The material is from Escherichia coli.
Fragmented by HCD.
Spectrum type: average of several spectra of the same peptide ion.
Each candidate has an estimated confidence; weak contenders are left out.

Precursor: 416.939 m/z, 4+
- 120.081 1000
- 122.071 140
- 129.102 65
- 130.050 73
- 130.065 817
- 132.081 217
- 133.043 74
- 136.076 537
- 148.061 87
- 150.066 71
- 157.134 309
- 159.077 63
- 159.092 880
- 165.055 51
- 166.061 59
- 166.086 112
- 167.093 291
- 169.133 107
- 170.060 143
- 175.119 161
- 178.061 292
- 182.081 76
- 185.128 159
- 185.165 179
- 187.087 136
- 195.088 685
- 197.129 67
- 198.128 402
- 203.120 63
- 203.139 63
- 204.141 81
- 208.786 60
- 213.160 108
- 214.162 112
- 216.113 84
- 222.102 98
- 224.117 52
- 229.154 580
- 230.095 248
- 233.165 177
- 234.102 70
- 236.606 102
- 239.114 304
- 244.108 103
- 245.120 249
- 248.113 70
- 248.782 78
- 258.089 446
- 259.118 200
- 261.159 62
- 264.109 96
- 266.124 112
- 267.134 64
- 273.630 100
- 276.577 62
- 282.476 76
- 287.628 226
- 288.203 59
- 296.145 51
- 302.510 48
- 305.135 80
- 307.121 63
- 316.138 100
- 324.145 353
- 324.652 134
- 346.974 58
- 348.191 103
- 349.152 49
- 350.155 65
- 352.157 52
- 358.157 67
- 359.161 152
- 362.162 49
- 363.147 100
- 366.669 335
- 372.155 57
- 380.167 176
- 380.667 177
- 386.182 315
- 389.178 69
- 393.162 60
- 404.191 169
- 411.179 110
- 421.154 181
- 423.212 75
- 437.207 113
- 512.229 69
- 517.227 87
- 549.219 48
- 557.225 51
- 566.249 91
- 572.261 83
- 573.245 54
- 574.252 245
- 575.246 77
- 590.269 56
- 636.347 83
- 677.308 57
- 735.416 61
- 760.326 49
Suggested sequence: GHANHGWLDSWHTF
Match probability: 0.99
Other possibilities: none close
Modifications: none
Molecular formula: C77H97N23O20
Calculated mass: 1663.7280 Da
Share of listed intensity explained: 36%
Source protein: Quercetin 2,3-dioxygenase (yhhW, P46852)
Protein positions: 11-24
Organism: Escherichia coli
Peaks accounted for:
120.081  immonium F
159.092  immonium W
166.086  y1
167.093  a2
195.088  b2
248.113  b3-H2O
259.118  b5^2
266.124  b3
267.134  y2
287.628  b6^2
359.161  b10^3
362.162  b4-H2O
372.155  b7-NH3^2
380.167  b4
380.667  b7^2
386.182  y3-H2O
393.162  internal SWH-H2O
404.191  y3
411.179  internal SWH
437.207  b8^2
512.229  internal SWHT
517.227  b5
557.225  b6-NH3
572.261  y4-H2O
574.252  b6
575.246  b6 13C
590.269  y4
677.308  y5
760.326  b7